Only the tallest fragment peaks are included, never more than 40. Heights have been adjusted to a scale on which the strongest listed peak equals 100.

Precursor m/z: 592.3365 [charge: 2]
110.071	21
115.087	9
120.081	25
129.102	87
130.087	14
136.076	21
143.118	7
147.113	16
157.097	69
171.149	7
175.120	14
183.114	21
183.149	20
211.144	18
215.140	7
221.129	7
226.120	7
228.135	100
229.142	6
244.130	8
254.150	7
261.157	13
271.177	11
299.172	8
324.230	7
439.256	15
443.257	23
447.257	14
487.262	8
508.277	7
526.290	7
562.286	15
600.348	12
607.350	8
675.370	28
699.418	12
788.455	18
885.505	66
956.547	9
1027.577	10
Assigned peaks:
129.102 a2
130.087 y1-17
147.113 y1
157.097 b2
183.149 internal PL-28
211.144 internal PL
228.135 b3
244.130 y2-17
261.157 y2
271.177 a4
299.172 b4
324.230 internal PLL
439.256 internal PLLD
443.257 y8(2+)
447.257 y4
526.290 internal PLLDS
562.286 y5
675.370 y6
788.455 y7
885.505 y8
956.547 y9
1027.577 y10
Interpretation: GVAAPLLDSVNK (0.99)
Modifications: none
Monoisotopic mass: 1182.6608 Da
Error: -2.0 ppm
Matched intensity: 74%
Bonds covered: 9 of 11
Observed mass: 1182.658 Da
Residues the ladder does not order: G1-V2, S9-V10

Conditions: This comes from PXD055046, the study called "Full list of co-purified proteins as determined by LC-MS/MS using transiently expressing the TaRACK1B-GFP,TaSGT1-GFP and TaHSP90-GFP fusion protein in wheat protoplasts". The sample was prepared from Triticum aestivum. The sample: material: protoplasts; genotype: transient expression of TaSGT1-GFP; treatment: bait TaSGT1-GFP; time: 16 h after transfection; extract: immunoprecipitation eluate. Proteins were cut into peptides with trypsin. Fragmentation type: HCD.